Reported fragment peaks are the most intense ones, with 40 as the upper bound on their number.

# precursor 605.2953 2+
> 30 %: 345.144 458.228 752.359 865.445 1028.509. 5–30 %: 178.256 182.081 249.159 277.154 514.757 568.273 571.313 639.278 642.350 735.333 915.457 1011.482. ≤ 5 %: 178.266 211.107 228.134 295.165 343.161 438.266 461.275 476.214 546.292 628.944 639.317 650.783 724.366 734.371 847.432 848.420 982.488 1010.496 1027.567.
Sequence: FVNDYILYY (near certain, 99%)
Modified residues: none; Formula: C61H80N10O16; Mass error: +0.6 ppm; Share of listed intensity explained: 84%; Protein: Protein FRA10AC1 (FRA10AC1, Q70Z53); Measured neutral mass: 1208.576 Da
Assignments:
mz,ion
182.081,y1
249.159,YI-CO internal
277.154,YI internal
345.144,y2
458.228,y3
476.214,b4
571.313,y4
639.278,b5
724.366,a6
734.371,y5
735.333,b6-NH3
752.359,b6
847.432,b7-H2O
848.420,b7-NH3
865.445,b7
1010.496,b8-H2O
1011.482,b8-NH3
1028.509,b8
Apparently also in the isolation window: NLDPGAALYLY [z=2] - b2 228.134, y2 295.165, b3 343.161, b6 568.273, y5 642.350, b9 915.457, y9 982.488

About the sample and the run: Species of origin: Homo sapiens. No digest: the peptides were measured without adding a protease. Spectra were acquired by CID fragmentation; the instrument was Orbitrap Fusion Lumos.